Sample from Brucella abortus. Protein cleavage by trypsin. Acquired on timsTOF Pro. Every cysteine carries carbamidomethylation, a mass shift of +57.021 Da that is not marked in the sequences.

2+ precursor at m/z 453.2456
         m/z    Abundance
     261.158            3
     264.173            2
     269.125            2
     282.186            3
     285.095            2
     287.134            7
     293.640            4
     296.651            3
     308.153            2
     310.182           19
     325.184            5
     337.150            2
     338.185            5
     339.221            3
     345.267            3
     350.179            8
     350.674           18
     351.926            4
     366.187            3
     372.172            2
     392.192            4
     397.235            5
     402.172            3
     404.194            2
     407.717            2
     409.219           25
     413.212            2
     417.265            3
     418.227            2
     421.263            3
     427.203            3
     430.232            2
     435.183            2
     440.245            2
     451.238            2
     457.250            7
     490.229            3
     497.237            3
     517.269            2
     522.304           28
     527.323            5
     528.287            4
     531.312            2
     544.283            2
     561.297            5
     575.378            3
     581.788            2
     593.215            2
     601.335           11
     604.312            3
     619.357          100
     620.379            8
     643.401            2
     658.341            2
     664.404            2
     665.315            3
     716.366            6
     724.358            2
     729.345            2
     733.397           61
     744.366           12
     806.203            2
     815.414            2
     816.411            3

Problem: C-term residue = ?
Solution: R, arginine.

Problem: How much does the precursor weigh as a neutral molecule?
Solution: 904.477 Da, the result of (m/z minus 1.00728) times 2.

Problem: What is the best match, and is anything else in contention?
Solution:
  TANPIAYR (confidence 0.99)

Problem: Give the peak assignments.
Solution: 269.125 b3-H2O, 287.134 b3, 310.182 y5(2+), 338.185 y2, 392.192 y3-NH3, 409.219 y3, 522.304 y4, 619.357 y5, 716.366 y6-NH3, 733.397 y6